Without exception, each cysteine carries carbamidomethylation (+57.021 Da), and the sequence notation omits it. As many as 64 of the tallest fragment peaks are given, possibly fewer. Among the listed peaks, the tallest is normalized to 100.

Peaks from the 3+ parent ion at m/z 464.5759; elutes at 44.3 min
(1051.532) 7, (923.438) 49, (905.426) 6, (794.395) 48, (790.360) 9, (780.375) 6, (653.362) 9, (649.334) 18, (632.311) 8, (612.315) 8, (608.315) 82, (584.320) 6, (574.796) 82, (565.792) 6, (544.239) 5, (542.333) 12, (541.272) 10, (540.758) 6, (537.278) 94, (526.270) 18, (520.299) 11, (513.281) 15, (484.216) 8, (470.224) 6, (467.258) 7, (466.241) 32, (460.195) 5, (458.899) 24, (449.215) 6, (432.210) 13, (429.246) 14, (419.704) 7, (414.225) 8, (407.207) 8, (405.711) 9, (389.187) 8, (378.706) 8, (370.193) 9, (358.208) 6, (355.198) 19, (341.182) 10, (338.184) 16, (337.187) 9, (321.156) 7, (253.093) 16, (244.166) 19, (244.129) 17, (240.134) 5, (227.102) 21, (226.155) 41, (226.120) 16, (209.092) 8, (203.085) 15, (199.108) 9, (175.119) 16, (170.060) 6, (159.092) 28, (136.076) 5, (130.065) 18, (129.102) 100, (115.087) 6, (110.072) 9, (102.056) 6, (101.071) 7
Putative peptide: KDPKEWAAQYR [99%]
Mods: none
Chemical formula: C63H94N18O18
Share of listed intensity explained: 63%
Residues the ladder does not order: none
Peak labels: 175.119 is y1; 338.184 is y2; 466.241 is y3; 537.278 is y4; 608.315 is y5; 794.395 is y6; 923.438 is y7; 1051.532 is y8; 526.270 is y8++; 574.796 is y9++; 632.311 is y10++; 244.129 is b2; 341.182 is b3; 321.156 is y2-NH3; 449.215 is y3-NH3; 389.187 is y6-NH3++; 905.426 is y7-H2O; 565.792 is y9-H2O++; 226.120 is b2-H2O; 227.102 is b2-NH3; 419.704 is b7-NH3++; 458.899 is prec-NH3+++; 226.155 is internal PK; 337.187 is internal PKE-H2O; 355.198 is internal PKE; 470.224 is internal DPKE; 612.315 is internal PKEWA; 101.071 is imm Q; 102.056 is imm E; 136.076 is imm Y; 159.092 is imm W

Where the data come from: Species of origin: Homo sapiens. The study maps the protein interaction partners of MAGED2 in HEK293T cells using three different strategies. One strategy compares immunoprecipitations of wild-type MAGED2 and the R446C variant against control immunoprecipitations in triplicate. The sample: strain: HEK293T; material: cells. Proteins were cut into peptides with trypsin. Note that fragmentation was by HCD.